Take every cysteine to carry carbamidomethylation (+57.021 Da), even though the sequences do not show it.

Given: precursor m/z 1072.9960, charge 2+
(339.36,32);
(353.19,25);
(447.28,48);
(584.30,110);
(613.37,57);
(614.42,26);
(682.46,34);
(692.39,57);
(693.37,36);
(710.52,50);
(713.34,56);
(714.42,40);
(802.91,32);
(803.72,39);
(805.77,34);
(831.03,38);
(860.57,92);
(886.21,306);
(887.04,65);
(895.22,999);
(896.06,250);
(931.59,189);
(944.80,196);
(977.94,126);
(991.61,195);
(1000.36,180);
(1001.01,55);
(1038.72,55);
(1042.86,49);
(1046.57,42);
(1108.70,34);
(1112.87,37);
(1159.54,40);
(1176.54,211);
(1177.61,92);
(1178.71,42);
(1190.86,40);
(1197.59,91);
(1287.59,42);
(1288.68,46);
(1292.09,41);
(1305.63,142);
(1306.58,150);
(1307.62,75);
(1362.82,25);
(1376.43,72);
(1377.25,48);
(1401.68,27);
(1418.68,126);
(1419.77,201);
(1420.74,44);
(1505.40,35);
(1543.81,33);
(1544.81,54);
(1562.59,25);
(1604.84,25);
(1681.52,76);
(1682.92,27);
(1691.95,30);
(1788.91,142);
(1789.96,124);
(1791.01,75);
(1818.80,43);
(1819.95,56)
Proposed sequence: QEVPSWLENMAFEHHYK, 99%
Chemical formula: C98H137N25O28S
Precursor error: -0.5 ppm
Cleavages seen: 12 of 16
Neutral mass: 2143.977 Da
Residues whose order the peaks leave open: Q1-E2, N9-M10, H15-K17
Fragment ions: 447.28 (y3); 584.30 (y4); 713.34 (y5); 860.57 (y6); 931.59 (y7); 1176.54 (y9); 1305.63 (y10); 1418.68 (y11); 1604.84 (y12); 802.91 (y12 2+); 1691.95 (y13); 1788.91 (y14); 895.22 (y14 2+); 944.80 (y15 2+); 1159.54 (y9-NH3); 1287.59 (y10-H2O); 1288.68 (y10-NH3); 1401.68 (y11-NH3); 886.21 (y14-H2O 2+); 339.36 (b3-H2O); 1197.59 (b10-NH3); 1543.81 (b13-H2O); 1544.81 (b13-NH3); 1818.80 (b15-NH3); 1177.61 (y9 iso1); 1789.96 (y14 iso1); 1819.95 (b15-NH3 iso1)

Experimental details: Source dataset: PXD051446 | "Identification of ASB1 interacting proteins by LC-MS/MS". The sample derives from Mus musculus. Conditions of this sample: material: testis; treatment: anti-ASB1 immunoprecipitation; extract: immunoprecipitate, in-gel tryptic digest. The protease here was trypsin. Instrument used: LTQ Orbitrap Velos. Fragment masses are of low resolution, good to about 0.5 m/z.